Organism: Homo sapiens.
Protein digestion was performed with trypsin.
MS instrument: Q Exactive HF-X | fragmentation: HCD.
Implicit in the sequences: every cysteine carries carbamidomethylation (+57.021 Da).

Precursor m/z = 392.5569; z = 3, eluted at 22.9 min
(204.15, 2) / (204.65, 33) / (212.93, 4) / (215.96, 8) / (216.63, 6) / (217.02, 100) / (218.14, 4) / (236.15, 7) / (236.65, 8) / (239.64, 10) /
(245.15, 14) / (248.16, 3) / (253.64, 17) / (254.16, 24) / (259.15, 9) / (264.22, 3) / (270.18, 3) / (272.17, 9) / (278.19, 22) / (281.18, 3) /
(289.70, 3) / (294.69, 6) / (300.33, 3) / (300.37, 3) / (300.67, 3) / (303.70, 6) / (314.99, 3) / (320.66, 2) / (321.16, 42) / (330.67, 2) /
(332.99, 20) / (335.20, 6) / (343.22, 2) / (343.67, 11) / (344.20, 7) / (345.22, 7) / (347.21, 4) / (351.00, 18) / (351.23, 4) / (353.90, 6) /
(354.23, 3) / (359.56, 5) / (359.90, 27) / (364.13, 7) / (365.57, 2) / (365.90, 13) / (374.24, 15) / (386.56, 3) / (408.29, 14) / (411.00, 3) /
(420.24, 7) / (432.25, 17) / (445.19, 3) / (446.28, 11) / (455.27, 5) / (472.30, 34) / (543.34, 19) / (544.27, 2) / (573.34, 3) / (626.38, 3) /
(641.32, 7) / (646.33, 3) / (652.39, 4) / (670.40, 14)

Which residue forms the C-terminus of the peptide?
That is arginine (R).

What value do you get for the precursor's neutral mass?
1174.649 Da, found by subtracting 1.00728 from the m/z and multiplying the difference by 3.

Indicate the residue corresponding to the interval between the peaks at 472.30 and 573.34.
Subtraction gives 101.04, which matches the residue mass of threonine (T) (101.05).

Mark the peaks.
278.19,y2 +PR(+6)
472.30,y4 +PP
236.65,y4++
573.34,y5 +T
670.40,y6 +P
253.64,b3++ +R(+6)R(+6)T(ph)
455.27,y4-NH3
652.39,y6-H2O
408.29,b3-H3PO4
204.65,b3-H3PO4++
303.70,b5-H3PO4++
359.90,parent-H3PO4+++
386.56,parent-H2O+++

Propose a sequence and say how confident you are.
R(+6)R(+6)T(ph)PTPPPR(+6)
Probability: 95%
Close rivals: nothing close

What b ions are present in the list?
b3.

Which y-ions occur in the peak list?
y2, y4, y5 and y6.

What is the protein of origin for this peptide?
Serine/arginine repetitive matrix protein 1 (SRRM1, Q8IYB3), residues 570 to 578.